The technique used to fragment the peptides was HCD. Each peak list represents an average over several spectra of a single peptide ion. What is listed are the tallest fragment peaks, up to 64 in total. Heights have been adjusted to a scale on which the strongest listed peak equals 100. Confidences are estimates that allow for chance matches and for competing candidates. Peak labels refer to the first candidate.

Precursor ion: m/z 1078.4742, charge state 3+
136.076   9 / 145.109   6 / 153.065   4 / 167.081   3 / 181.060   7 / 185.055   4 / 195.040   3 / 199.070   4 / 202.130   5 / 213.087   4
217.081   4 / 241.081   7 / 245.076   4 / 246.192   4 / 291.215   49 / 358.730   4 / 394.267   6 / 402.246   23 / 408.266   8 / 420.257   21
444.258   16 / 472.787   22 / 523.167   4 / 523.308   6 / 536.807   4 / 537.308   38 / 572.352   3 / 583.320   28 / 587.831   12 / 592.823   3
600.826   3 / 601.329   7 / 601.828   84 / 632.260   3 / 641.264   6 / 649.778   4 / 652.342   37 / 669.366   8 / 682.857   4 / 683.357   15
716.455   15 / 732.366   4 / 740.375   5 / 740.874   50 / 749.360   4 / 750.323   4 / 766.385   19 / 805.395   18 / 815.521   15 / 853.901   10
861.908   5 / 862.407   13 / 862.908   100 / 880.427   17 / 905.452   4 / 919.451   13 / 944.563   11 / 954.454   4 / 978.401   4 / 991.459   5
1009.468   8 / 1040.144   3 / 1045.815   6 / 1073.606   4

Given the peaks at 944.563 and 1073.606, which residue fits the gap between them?
The two peaks differ by 129.043; this matches glutamate (E), residue mass 129.043.

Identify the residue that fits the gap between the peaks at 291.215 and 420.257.
For a gap of 129.042, the match is glutamate (E), with residue mass 129.043.

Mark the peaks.
m/z 291.22: y1 +K[iTRAQ4plex]
m/z 420.26: y2 +E
m/z 583.32: y3 +Y
m/z 750.32: y4 +S[Phospho]
m/z 978.40: y6 +NN
m/z 202.13: b1 +[iTRAQ4plex]-G
m/z 444.26: b3 +IE
m/z 716.46: b4 +K[iTRAQ4plex]
m/z 358.73: b4++
m/z 815.52: b5 +V
m/z 408.27: b5++
m/z 944.56: b6 +E
m/z 472.79: b6++
m/z 1073.61: b7 +E
m/z 537.31: b7++
m/z 601.83: b8++ +E
m/z 683.36: b9++ +Y
m/z 740.87: b10++ +D
m/z 805.40: b11++ +E
m/z 862.91: b12++ +D
m/z 919.45: b13++ +I
m/z 402.25: y2-H2O
m/z 652.34: y4-H3PO4
m/z 766.39: y5-H3PO4
m/z 880.43: y6-H3PO4
m/z 1009.47: y7-H3PO4
m/z 649.78: y9-H3PO4++
m/z 592.82: b8-H2O++
m/z 732.37: b10-NH3++
m/z 853.90: b12-H2O++
m/z 1045.82: precursor-H3PO4+++
m/z 217.08: internal DE-CO
m/z 245.08: internal DE
m/z 523.17: internal YDED
m/z 136.08: imm(Y)
m/z 145.11: whole tag

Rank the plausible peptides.
[iTRAQ4plex]-GIEK[iTRAQ4plex]VEEEYDEDIC[Carbamidomethyl]EENNS[Phospho]YEK[iTRAQ4plex], probability 99%

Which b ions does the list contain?
b1, b3, b4, b5, b6, b7, b8, b9, b10, b11, b12 and b13.

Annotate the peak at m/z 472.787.
m/z 472.787 represents b6++, namely the first 6 residues (GIEKVE), charge 2+.

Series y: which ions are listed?
y1, y2, y3, y4 and y6.